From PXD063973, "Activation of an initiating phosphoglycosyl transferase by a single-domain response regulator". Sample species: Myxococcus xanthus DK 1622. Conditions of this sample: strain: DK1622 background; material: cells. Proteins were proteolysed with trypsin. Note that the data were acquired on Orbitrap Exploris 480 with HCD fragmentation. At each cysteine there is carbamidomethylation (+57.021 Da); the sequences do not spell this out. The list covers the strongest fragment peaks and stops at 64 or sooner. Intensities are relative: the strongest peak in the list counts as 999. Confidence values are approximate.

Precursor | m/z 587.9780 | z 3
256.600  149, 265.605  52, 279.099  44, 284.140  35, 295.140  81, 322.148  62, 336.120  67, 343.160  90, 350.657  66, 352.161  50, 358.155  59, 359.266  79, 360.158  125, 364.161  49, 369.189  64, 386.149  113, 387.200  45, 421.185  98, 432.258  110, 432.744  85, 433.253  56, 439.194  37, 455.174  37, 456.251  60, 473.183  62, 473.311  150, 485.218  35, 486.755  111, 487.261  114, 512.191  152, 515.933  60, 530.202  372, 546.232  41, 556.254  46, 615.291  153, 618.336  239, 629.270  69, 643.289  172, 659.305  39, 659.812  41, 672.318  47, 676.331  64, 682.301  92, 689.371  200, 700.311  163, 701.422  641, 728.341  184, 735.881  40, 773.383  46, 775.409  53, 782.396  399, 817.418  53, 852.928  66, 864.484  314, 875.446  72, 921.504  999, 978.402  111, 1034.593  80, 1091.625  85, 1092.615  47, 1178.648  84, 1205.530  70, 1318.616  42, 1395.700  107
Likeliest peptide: VVPAGCSGLGYDLNLVK (firm)
Mods: only the fixed ones
Theoretical neutral mass: 1760.9131 Da
Precursor error: -0.5 ppm
Share of listed intensity explained: 52%
Backbone bonds with an ion: 10 of 16
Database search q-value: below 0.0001
Organism: Myxococcus xanthus
Observed mass: 1760.912 Da
Order taken from the database: P3-A4, G5-C6, D12-L13, L15-K17
What each peak is: y8 at 921.504, y6 at 701.422, y15(2+) at 782.396, internal PAGCSG at 530.202, y7 at 864.484, b8 at 728.341, y4 at 473.311, internal PAGC at 386.149, y13 at 1395.700, internal DLN at 343.160, y7(2+) at 432.744, y10 at 1091.625, y11 at 1178.648, y9 at 1034.593, y3 at 359.266, internal GYD at 336.120, internal PAGCS at 473.183, internal YD at 279.099
Probably co-isolated: SGGPWAWSLGR (2+, m/z 587.29): y4 at 432.258, b5 at 485.218, b6 at 556.254, y5 at 618.336, y6 at 689.371